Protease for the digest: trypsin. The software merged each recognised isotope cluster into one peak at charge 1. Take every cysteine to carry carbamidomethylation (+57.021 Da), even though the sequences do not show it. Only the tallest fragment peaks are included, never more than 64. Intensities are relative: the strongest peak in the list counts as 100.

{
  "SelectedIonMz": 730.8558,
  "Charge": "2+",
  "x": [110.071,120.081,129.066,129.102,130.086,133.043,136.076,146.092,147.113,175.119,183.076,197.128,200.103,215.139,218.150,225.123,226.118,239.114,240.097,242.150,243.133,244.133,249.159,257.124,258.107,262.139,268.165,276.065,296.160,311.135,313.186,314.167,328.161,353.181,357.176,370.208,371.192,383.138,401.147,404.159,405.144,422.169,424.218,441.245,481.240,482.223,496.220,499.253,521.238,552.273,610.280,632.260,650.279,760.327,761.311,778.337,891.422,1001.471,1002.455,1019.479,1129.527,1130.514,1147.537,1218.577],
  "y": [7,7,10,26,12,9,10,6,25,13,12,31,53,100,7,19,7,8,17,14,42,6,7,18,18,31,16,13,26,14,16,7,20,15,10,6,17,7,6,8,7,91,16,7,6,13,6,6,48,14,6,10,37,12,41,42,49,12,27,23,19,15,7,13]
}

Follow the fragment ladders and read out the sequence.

The precursor at m/z 730.8558, charge 2+, has a neutral mass of 1459.697 Da.

We read the y series from the C-terminus, starting from water plus a proton (19.018):
y1 147.113: +128.095 = K
y2 262.139: +115.026 = D
y3 422.169: +160.030 = C(+57.02)
y4 521.238: +99.069 = V
y5 650.279: +129.041 = E
y6 778.337: +128.058 = Q
y7 891.422: +113.085 = L/I
y8 1019.479: +128.057 = Q
y9 1147.537: +128.058 = Q
y10 1218.577: +71.040 = A
From the last y ion to the whole peptide (MH+): 242.13 = a gap that fits E + L/I, or K + N (order open)

b series, read from the N-terminus, beginning at a proton (1.007):
b2 243.133: +242.126 = a gap that fits E + L/I, or K + N (order open)
b3 314.167: +71.034 = A

The steps fix [242.126]AQQLQEVCDK, where a mass stands for residues that they leave open. L stands for leucine or isoleucine, which have the same mass.

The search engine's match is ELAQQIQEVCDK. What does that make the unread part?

EL weighs 242.127, for the gap of 242.126.
Its calculated mass is 1459.698 Da, and the precursor gives 1459.697.

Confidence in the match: 99%
Assigned peaks:
129.102	y1-H2O
130.086	y1-NH3
133.043	immonium C(cam)
147.113	y1
200.103	int(AQ)
215.139	a2
225.123	b2-H2O
240.097	int(QE-H2O)
242.150	int(QI)
243.133	b2
257.124	int(QQ)
258.107	int(QE)
262.139	y2
276.065	int(CD)
296.160	b3-H2O
313.186	int(LAQ)
314.167	b3
328.161	int(AQQ)
353.181	int(IQE-H2O)
357.176	int(QEV)
370.208	int(QQI)
371.192	int(IQE)
404.159	y3-H2O
405.144	y3-NH3
422.169	y3
424.218	b4-H2O
441.245	int(LAQQ)
499.253	int(QIQE)
521.238	y4
552.273	b5-H2O
650.279	y5
760.327	y6-H2O
761.311	y6-NH3
778.337	y6
891.422	y7
1001.471	y8-H2O
1002.455	y8-NH3
1019.479	y8
1129.527	y9-H2O
1130.514	y9-NH3
1147.537	y9
1218.577	y10